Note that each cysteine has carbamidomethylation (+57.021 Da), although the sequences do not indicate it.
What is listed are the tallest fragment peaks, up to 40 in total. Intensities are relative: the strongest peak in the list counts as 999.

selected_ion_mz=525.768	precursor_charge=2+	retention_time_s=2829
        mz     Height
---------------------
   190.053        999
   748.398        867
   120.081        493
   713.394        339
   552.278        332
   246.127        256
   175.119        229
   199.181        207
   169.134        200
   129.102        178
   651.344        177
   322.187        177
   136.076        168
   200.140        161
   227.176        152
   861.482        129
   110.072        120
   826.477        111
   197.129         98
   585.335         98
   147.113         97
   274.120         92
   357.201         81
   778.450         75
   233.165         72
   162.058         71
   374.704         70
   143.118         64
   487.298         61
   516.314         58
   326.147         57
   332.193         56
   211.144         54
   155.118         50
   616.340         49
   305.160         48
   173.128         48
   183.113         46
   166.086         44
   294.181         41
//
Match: [+42.0106]-M[+15.9949]IPVTEFR - 99%
Monoisotopic mass: 1049.5216 Da | Intensity explained: 59% | Bonds covered: 6 of 7 | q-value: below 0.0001 | Observed mass: 1049.521 Da
What each peak is:
190.05  b1
748.40  y6
120.08  imm F
552.28  y4
175.12  y1
169.13  internal PV-CO
651.34  y5
322.19  y2
861.48  y7
197.13  internal PV
162.06  a1
374.70  y6 2+
211.14  internal IP
305.16  y2-NH3

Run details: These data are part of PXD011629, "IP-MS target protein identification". Proteolysis: trypsin. Spectra were acquired by HCD fragmentation.